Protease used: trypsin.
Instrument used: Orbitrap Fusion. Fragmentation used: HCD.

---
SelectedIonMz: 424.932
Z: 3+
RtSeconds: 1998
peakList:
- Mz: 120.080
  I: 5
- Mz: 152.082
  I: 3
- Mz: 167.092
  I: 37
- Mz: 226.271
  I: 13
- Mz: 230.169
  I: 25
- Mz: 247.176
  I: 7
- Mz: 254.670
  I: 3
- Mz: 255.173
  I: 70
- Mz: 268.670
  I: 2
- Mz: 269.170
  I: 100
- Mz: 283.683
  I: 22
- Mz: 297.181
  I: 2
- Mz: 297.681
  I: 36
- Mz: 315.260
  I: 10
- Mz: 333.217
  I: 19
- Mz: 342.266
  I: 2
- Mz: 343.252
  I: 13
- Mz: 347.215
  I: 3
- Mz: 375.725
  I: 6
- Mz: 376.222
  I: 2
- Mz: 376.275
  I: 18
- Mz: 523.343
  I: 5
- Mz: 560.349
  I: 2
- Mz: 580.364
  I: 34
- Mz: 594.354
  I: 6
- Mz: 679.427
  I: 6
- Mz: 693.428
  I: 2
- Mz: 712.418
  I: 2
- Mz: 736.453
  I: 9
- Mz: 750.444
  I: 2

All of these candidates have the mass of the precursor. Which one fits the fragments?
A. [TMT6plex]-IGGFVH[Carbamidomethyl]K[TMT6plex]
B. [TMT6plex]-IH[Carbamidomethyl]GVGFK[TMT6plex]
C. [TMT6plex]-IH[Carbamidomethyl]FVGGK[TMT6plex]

Choice B ([TMT6plex]-IH[Carbamidomethyl]GVGFK[TMT6plex]). Number of matched b and y ions: 2 for A, 13 for B and 4 for C.

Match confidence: 0.90
Fragment matches:
- 120.080: imm F
- 230.169: tag ion
- 269.170: b2^2
- 297.681: b3^2
- 315.260: a1
- 343.252: b1
- 347.215: b4^2
- 375.725: b5^2
- 376.275: y1
- 523.343: y2
- 580.364: y3
- 594.354: b3
- 679.427: y4
- 693.428: b4
- 736.453: y5
- 750.444: b5